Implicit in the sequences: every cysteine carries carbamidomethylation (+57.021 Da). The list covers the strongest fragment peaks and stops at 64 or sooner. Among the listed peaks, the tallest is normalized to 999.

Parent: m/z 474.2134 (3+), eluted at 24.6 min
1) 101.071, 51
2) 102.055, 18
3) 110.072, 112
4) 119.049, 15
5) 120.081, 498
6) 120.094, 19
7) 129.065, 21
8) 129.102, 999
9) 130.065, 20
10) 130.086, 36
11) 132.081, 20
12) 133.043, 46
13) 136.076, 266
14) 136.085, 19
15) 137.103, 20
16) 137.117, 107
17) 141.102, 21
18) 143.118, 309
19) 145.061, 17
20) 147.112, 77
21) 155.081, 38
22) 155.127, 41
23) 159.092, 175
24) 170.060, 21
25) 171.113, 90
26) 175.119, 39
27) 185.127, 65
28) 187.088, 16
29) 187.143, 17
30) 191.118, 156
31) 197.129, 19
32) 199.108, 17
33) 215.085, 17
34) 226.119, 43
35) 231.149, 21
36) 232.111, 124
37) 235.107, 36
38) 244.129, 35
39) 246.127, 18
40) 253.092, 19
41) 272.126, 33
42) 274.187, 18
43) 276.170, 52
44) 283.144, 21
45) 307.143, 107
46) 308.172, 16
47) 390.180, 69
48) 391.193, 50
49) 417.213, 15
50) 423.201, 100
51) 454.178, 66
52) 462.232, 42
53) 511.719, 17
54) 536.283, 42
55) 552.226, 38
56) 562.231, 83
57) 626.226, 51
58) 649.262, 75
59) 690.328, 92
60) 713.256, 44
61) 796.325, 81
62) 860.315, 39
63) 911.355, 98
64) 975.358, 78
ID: VAFKDFSGDM[Oxidation]CK
Estimated probability: 0.99
Elemental formula: C61H93N15O20S2
Calculated monoisotopic mass: 1419.6163 Da
Bond coverage: 9 of 11
Protein's organism: Homo sapiens
Precursor neutral mass: 1419.618 Da
Stretches of unproven order: V1-A2, G8-D9
Marked peaks: imm. F at 120.081 | y1-18 at 129.102 | y1-17 at 130.086 | imm. C(cam) at 133.043 | a2 at 143.118 | y1 at 147.112 | b2 at 171.113 | y2 at 307.143 | y3-64 at 390.180 | y3 at 454.178 | int. AFKD at 462.232 | y9^2 at 552.226 | y5-64 at 562.231 | y5 at 626.226 | y6-64 at 649.262 | y6 at 713.256 | y7-64 at 796.325 | y7 at 860.315 | y8-64 at 911.355 | y8 at 975.358

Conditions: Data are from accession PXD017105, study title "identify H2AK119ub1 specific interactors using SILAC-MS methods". The sample comes from Homo sapiens. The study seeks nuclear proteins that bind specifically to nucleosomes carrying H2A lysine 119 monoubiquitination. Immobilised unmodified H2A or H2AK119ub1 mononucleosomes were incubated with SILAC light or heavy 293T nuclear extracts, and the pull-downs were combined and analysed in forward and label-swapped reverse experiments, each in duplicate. Experimental condition: strain: HEK293T; material: nuclear extract pull-down; extract: mononucleosome pull-down, in-gel digest; bait: H2AK119ub1 mononucleosome and unmodified H2A mononucleosome mixed. The proteins were cleaved with trypsin. Precursors were fragmented using HCD; instrument: Q Exactive.